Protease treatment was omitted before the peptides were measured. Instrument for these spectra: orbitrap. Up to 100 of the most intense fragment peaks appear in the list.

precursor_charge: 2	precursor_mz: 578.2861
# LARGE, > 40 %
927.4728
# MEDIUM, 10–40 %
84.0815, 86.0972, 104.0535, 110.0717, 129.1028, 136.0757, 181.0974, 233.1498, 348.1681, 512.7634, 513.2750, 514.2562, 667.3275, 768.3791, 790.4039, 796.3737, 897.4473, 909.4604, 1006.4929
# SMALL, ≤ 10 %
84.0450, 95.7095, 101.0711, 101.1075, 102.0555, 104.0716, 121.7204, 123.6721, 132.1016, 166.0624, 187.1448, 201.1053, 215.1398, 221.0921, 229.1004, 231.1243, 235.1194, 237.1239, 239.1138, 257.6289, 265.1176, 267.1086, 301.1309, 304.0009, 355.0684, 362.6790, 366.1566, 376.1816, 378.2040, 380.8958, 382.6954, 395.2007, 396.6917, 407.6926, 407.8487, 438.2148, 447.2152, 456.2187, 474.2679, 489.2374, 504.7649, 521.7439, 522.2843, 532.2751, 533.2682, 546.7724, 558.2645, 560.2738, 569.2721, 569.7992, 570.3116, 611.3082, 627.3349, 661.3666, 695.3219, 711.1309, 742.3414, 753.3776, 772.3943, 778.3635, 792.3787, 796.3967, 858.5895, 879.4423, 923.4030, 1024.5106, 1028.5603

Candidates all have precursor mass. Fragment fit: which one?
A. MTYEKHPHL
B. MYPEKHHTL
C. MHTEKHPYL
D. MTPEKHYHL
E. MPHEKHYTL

Candidate E, MPHEKHYTL. How many b and y ions match? 3 for A, 5 for B, 3 for C, 5 for D and 11 for E.

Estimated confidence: 0.99
Peaks accounted for: Imm-E-H2O 84.0450 | Imm-K-NH3 84.0815 | Imm-L/I 86.0972 | Imm-K 101.1075 | Imm-E 102.0555 | Imm-M 104.0535 | Imm-H 110.0717 | y1 132.1016 | Imm-Y 136.0757 | a2 201.1053 | y2-H2O 215.1398 | b2 229.1004 | y2 233.1498 | internal PH 235.1194 | internal YT-CO 237.1239 | internal HE-CO 239.1138 | internal YT 265.1176 | internal HE 267.1086 | internal HY 301.1309 | b3 366.1566 | y3-H2O 378.2040 | internal HEK 395.2007 | y8 2+ 512.7634 | y4 533.2682 | internal EKHY 558.2645 | parent-H2O 2+ 569.2721 | y5 661.3666 | b6-H2O 742.3414 | y6-H2O 772.3943 | y6 790.4039 | internal PHEKHY 792.3787 | y7-H2O 909.4604 | b7 923.4030 | y7 927.4728 | y8-H2O 1006.4929 | y8 1024.5106